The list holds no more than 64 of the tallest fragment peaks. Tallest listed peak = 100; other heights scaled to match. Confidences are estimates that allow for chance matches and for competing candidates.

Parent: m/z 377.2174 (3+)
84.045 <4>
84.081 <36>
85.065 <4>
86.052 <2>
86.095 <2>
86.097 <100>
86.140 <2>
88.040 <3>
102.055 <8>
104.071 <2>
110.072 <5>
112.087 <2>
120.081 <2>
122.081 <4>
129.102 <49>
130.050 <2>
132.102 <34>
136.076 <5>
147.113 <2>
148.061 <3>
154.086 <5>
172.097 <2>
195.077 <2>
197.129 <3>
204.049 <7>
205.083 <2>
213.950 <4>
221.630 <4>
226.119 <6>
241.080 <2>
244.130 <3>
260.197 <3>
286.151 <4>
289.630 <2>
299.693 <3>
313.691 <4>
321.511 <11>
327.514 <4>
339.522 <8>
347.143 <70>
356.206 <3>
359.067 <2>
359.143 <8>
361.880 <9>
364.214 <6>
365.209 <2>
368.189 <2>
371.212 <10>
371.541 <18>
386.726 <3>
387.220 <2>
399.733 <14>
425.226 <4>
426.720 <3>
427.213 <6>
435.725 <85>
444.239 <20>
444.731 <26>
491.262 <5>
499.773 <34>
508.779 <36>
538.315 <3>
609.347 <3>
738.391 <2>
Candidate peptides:
  RERLAEDKL | 99%
Mods: none; Molecular formula: C47H84N16O16; Mass error: +4.6 ppm; Intensity explained: 52%; Bonds covered: 5 of 8; From protein: Serine/threonine-protein kinase Nek2 (NEK2, P51955); Protein positions: 337-345; Residues the ladder does not order: R1-E2, L4-A5, E6-D7
Peak labels: immonium L/I at 86.097 | b7++ at 435.725 | immonium K-NH3 at 84.081 | b8++ at 499.773 | y1 at 132.102 | precursor-NH3+++ at 371.541 | precursor-H2O+++ at 371.212 | immonium E at 102.055 | b7-NH3++ at 427.213 | b8-NH3++ at 491.262 | immonium E-H2O at 84.045 | b3++ at 221.630 | b5++ at 313.691 | b3-NH3 at 425.226 | b2 at 286.151 | int(DK) at 244.130 | b5-NH3 at 609.347 | b7-H2O++ at 426.720 | b4-NH3 at 538.315 | y2 at 260.197 | immonium D at 88.040 | immonium R-NH3 at 112.087 | b6-NH3 at 738.391

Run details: Sampled organism(s): Homo sapiens. Sample conditions: strain: HAP1; material: cultured cells; extract: HLA class I immunopeptides (W6/32 immunoprecipitation). Digestion enzyme: none used. Acquisition details: instrument Q Exactive HF, fragmentation HCD.